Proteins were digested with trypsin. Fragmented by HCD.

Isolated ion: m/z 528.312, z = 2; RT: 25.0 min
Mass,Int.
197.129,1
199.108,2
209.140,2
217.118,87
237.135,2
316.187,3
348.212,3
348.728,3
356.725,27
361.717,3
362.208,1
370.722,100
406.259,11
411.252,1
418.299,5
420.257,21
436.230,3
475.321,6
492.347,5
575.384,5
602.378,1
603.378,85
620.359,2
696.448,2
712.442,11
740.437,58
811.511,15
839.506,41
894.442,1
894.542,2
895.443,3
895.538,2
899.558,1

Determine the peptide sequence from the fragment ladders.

Precursor m/z = 528.312, charge = 2+, neutral mass = 1054.609 Da.

With a proton (1.007) as the starting point, the b ladder from the N-terminus reads:
b1 418.299: +417.292 = L/I with the terminal +304.21
b2 475.321: +57.022 = G
b3 603.378: +128.057 = Q
b4 740.437: +137.059 = H
b5 839.506: +99.069 = V
Delta (MH+ - H2O - last b): 198.10 = perhaps P + T (order unknown)

These singly charged ions give only part of the sequence: [TMTpro]-LGQHV(198.10 Da). Read L as L or I.

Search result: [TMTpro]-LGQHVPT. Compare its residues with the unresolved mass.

Gap 198.10 -> PT (198.100)
Its calculated mass is 1054.610 Da, and the precursor gives 1054.609.

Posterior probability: 95%
Fragment assignments: 197.129 [int. VP], 199.108 [y(2)-H2O], 209.140 [int. HV-CO], 217.118 [y(2)], 237.135 [int. HV], 316.187 [y(3)], 361.717 [b(4)-H2O^2], 362.208 [b(4)-NH3^2], 370.722 [b(4)^2], 411.252 [b(5)-H2O^2], 418.299 [b(1)], 420.257 [b(5)^2], 475.321 [b(2)], 575.384 [a(3)], 603.378 [b(3)], 712.442 [a(4)], 740.437 [b(4)], 811.511 [a(5)], 839.506 [b(5)]